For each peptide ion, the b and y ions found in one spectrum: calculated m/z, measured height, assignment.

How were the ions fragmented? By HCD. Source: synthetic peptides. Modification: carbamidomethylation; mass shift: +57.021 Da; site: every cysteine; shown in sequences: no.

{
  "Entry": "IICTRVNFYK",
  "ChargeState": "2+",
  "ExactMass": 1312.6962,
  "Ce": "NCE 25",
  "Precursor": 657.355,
  "peakList": [[147.113,0.741,"y1"],[227.175,0.468,"b2"],[310.176,0.599,"y2"],[387.206,0.111,"b3"],[429.237,0.122,"b7^2+"],[457.245,0.210,"y3"],[502.771,0.249,"b8^2+"],[544.271,0.750,"y8^2+"],[571.287,0.134,"y4"],[584.303,0.108,"b9^2+"],[600.813,0.604,"y9^2+"],[644.355,0.125,"b5"],[670.356,0.104,"y5"],[743.423,0.133,"b6"],[826.457,0.082,"y6"],[857.466,0.290,"b7"],[927.505,0.190,"y7"],[1004.535,0.873,"b8"],[1087.535,1.000,"y8"],[1167.598,0.875,"b9"],[1200.619,0.090,"y9"]]
}

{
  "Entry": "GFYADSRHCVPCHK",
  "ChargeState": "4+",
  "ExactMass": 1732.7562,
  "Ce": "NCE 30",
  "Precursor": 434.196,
  "peakList": [[147.113,0.280,"y1"],[205.097,0.261,"b2"],[284.172,0.288,"y2"],[394.187,0.119,"y9^3+"],[400.681,0.082,"y6^2+"],[432.529,0.033,"y10^3+"],[444.202,0.139,"y3"],[456.208,0.179,"y11^3+"],[469.210,0.026,"y7^2+"],[510.563,0.325,"y12^3+"],[541.255,0.990,"y4"],[590.777,0.617,"y9^2+"],[597.261,0.039,"b10^2+"],[648.290,0.913,"y10^2+"],[683.809,1.000,"y11^2+"],[800.354,0.092,"y6"]]
}

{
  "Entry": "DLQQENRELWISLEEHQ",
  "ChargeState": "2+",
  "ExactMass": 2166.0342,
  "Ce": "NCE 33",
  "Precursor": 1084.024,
  "peakList": [[147.076,0.909,"y1"],[229.118,0.177,"b2"],[284.135,1.000,"y2"],[413.178,0.182,"y3"],[542.221,0.190,"y4"],[656.818,0.284,"b10^2+"],[742.337,0.397,"y6"],[1010.990,0.238,"b16^2+"],[1126.549,0.324,"b9"],[1312.628,0.256,"b10"],[1425.712,0.310,"b11"]]
}

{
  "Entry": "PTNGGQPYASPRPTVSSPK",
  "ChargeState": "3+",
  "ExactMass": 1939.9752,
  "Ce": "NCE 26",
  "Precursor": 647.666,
  "peakList": [[147.113,0.112,"y1"],[199.108,0.235,"b2"],[244.166,0.116,"y2"],[313.151,0.055,"b3"],[370.172,0.030,"b4"],[484.780,0.041,"y9^2+"],[528.296,0.039,"y10^2+"],[555.252,0.048,"b6"],[693.872,0.525,"y13^2+"],[757.902,0.066,"y14^2+"],[786.412,0.170,"y15^2+"],[814.923,0.413,"y16^2+"],[849.416,0.077,"b17^2+"],[871.945,1.000,"y17^2+"],[922.469,0.468,"y18^2+"],[1055.584,0.049,"y10"],[1386.738,0.050,"y13"]]
}

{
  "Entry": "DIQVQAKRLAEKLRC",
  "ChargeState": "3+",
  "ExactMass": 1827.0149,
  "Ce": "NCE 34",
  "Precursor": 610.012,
  "peakList": [[179.048,0.087,"y1"],[229.118,0.302,"b2"],[288.668,0.009,"y4^2+"],[335.150,0.021,"y2"],[353.189,0.006,"y5^2+"],[357.177,0.349,"b3"],[388.708,0.006,"y6^2+"],[448.234,0.033,"y3"],[456.245,0.047,"b4"],[470.272,0.023,"b8^2+"],[523.300,0.120,"y8^2+"],[562.333,0.007,"b10^2+"],[576.329,0.093,"y4"],[587.348,0.119,"y9^2+"],[622.866,0.312,"y10^2+"],[686.896,0.790,"y11^2+"],[705.371,0.058,"y5"],[736.430,0.961,"y12^2+"],[776.408,0.041,"y6"],[783.436,0.065,"b7"],[800.459,1.000,"y13^2+"],[857.001,0.008,"y14^2+"],[889.492,0.033,"y7"]]
}